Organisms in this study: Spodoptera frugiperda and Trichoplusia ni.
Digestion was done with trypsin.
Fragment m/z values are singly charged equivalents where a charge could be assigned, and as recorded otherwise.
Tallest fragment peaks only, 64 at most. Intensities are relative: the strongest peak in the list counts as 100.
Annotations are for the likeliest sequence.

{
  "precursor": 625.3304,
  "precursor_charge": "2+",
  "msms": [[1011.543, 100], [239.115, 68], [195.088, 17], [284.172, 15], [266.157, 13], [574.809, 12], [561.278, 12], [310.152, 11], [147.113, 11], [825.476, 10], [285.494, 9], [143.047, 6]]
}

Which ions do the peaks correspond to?
y1 at 147.11; b2 at 239.12; y2 at 284.17; b3 at 310.15; y10^2+ at 574.81; y7 at 825.48; y9 at 1011.54

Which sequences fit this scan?
* THADEVVTLHK (prob. 0.99)

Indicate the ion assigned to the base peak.
The ion y9 gives the peak at m/z 1011.543; it corresponds to the last 9 residues (ADEVVTLHK), charge 1+.

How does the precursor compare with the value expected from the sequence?
The error is 0.0 ppm relative to the theoretical m/z of 625.3304.